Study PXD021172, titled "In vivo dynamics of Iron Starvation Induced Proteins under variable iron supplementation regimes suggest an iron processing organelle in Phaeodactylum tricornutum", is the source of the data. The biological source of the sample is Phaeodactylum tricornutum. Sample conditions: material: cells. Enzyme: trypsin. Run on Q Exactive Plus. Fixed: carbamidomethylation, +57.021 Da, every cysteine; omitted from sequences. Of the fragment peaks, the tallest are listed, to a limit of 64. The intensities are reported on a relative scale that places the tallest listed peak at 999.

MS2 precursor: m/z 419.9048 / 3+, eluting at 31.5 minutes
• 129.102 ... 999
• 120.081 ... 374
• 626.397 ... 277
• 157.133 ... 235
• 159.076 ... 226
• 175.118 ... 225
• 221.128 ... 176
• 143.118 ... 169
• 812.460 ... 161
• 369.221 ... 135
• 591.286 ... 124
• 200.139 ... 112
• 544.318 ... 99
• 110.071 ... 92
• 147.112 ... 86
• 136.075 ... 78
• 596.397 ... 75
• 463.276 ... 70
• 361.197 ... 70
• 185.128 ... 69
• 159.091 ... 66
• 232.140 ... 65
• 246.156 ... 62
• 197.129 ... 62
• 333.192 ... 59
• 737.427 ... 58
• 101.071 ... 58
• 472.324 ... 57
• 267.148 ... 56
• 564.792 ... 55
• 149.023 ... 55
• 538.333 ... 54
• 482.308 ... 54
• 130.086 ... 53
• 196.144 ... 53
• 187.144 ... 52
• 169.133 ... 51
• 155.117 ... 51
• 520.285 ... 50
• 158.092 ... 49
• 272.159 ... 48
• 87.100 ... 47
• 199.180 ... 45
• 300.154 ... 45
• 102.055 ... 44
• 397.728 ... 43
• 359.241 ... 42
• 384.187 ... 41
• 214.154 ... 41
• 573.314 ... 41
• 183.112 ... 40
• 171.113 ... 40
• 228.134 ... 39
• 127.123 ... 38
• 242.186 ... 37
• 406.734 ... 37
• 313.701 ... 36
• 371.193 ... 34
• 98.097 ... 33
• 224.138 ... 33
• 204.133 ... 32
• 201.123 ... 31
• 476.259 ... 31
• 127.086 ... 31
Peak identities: {"a(1)": 101.07, "E immonium": 102.06, "y(1)-NH3": 158.09, "y(1)": 175.12, "a(2)": 200.14, "b(2)": 228.13, "b(7)-H2O(2+)": 397.73, "b(7)(2+)": 406.73, "b(7)": 812.46}
Ranked matches:
1. QVLEVRSRDR, probability 90%
Modified residues: none; Formula: C51H92N20O17; Monoisotopic mass: 1256.6949 Da; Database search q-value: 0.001; Residues the ladder does not order: Q1-V2, L3-S7, R8-D9